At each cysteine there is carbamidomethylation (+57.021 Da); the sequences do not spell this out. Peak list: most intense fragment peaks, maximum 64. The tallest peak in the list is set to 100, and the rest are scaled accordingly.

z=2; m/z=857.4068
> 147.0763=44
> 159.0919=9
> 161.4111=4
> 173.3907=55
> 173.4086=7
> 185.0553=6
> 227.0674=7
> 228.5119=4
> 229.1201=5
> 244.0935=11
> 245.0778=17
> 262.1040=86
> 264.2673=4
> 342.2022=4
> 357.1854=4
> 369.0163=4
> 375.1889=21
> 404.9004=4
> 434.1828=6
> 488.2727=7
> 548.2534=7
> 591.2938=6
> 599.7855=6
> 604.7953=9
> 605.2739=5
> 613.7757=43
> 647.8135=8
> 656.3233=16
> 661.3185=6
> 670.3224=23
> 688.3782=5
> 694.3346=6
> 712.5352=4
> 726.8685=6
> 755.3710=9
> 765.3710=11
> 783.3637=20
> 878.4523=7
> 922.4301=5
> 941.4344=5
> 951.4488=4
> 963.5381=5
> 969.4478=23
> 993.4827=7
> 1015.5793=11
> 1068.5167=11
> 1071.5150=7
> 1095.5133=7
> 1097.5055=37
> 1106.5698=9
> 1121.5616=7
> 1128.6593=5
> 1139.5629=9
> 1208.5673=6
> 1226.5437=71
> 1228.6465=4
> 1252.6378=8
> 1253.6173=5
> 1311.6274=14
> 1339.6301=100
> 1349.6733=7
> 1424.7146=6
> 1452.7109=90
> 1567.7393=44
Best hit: MSGWLAHWQELLDQ, 0.99
Modified residues: none
Elemental formula: C78H112N20O22S
Calculated mass: 1712.7981 Da
Error: +0.6 ppm
Matched intensity: 72%
Bonds covered: 10 of 13
Source protein: Citrate synthase (aarA, A0A0D8FWD8)
Residues: 384-397
Residues whose order the peaks leave open: M1-W4
Labelled peaks: y(1) 147.08, imm. W 159.09, int(LD) 229.12, y(2)-H2O 244.09, y(2)-NH3 245.08, y(2) 262.10, int(LLD) 342.20, y(3) 375.19, y(4) 488.27, b(10)(2+) 613.78, b(11)-H2O(2+) 661.32, b(11)(2+) 670.32, b(12)(2+) 726.87, a(7) 755.37, b(7) 783.36, b(8) 969.45, y(8) 1068.52, b(9) 1097.51, y(9) 1139.56, b(10) 1226.54, y(10) 1252.64, a(11) 1311.63, b(11) 1339.63, a(12) 1424.71, b(12) 1452.71, b(13) 1567.74

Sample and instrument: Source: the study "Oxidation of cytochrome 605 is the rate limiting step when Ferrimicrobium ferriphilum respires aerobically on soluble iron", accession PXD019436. Origin (species): Ferrimicrobium acidiphilum DSM 19497. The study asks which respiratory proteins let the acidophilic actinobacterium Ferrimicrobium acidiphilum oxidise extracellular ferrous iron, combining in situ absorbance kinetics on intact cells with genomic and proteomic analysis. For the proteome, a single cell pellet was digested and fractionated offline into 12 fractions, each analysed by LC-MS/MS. Recorded for this sample: run type: fraction series; strain: DSM 19497; material: cells; fraction: basic reverse phase fraction 04. The protease used was trypsin. Which instrument and fragmentation? Orbitrap Fusion and HCD.